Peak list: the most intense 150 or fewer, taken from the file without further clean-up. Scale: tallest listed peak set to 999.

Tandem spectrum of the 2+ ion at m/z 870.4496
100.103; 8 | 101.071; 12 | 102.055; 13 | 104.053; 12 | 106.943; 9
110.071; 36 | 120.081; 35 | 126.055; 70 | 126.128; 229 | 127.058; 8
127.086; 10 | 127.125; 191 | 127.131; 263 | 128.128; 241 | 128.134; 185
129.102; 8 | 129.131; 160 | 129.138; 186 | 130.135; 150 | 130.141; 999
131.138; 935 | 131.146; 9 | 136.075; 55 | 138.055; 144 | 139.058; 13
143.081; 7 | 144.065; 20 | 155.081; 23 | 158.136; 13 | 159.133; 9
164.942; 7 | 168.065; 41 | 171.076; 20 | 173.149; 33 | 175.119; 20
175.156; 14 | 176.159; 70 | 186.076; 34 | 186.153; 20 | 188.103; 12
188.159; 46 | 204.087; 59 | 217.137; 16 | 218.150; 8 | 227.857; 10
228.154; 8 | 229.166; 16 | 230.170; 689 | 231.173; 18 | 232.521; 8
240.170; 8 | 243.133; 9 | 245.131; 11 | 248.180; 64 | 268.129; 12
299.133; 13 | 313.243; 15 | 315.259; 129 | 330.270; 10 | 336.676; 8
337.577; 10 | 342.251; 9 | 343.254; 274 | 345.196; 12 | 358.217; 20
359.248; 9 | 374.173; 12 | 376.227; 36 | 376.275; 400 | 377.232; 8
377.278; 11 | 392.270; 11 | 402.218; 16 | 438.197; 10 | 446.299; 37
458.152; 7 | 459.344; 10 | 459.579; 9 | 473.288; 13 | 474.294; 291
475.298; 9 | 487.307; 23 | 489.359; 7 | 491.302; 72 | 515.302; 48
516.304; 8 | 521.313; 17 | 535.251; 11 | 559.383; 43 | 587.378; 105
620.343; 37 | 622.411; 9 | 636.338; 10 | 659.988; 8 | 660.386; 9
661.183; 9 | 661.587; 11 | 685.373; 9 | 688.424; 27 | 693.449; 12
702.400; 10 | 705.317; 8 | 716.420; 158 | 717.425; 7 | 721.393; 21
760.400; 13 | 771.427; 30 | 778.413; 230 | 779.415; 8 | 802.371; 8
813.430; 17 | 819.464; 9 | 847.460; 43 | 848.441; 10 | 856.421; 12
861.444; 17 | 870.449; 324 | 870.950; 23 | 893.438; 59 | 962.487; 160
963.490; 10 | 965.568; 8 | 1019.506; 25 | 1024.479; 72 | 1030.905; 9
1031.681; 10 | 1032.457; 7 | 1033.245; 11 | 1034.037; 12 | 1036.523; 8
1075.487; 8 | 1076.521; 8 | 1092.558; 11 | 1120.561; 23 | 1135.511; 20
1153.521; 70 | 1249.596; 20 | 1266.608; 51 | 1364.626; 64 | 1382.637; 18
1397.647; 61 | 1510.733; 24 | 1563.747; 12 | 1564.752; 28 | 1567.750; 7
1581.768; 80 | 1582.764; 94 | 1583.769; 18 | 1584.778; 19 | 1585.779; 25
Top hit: (tmt)-LMIEMDGTEN(deam)K(tmt)
Probability correct: 99%
Modifications: a TMT 6/10/11-plex tag on the N-terminus, deamidation on N10 and a TMT 6/10/11-plex tag on K11
Elemental formula: C68[13C]8H128N14[15N]2O25S2
Theoretical neutral mass: 1738.8887 Da
Explained intensity: 79%
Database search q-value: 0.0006
Order taken from the database: none
Annotated peaks: 102.055 -> Imm-E, 104.053 -> Imm-M, 126.128 -> tag reporter, 127.125 -> tag reporter, 127.131 -> tag reporter, 128.128 -> tag reporter, 128.134 -> tag reporter, 129.131 -> tag reporter, 129.138 -> tag reporter, 130.135 -> tag reporter, 130.141 -> tag reporter, 131.138 -> tag reporter, 131.146 -> tag reporter, 217.137 -> MI-CO internal, 230.170 -> tag ion, 231.173 -> tag ion iso1, 243.133 -> IE internal, 245.131 -> MI internal, 315.259 -> a1, 343.254 -> b1, 359.248 -> y1-NH3, 374.173 -> MIE internal, 376.275 -> y1, 377.278 -> y1 iso1, 446.299 -> a2, 473.288 -> y2-H2O, 474.294 -> b2, 475.298 -> b2 iso1, 491.302 -> y2, 559.383 -> a3, 587.378 -> b3, 620.343 -> y3, 688.424 -> a4, 716.420 -> b4, 717.425 -> b4 iso1, 721.393 -> y4, 760.400 -> y5-H2O, 778.413 -> y5, 779.415 -> y5 iso1, 819.464 -> a5, 847.460 -> b5, 861.444 -> parent-H2O^2, 870.449 -> parent^2, 870.950 -> parent^2 iso1, 893.438 -> y6, 962.487 -> b6, 963.490 -> b6 iso1, 1019.506 -> b7, 1024.479 -> y7, 1092.558 -> a8, 1120.561 -> b8, 1135.511 -> y8-H2O, 1153.521 -> y8, 1249.596 -> b9, 1266.608 -> y9, 1364.626 -> b10, 1397.647 -> y10

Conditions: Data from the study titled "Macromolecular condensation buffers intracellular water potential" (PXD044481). Organism of origin: Mus musculus. Recorded for this sample: material: primary lung fibroblasts; tmt channels: control, hypoosmotic, hyperosmotic, low temperature, high temperature (duplicates) mixed in one run. Proteolytic enzyme: trypsin. For these measurements the instrument was Q Exactive and fragmentation was done by HCD.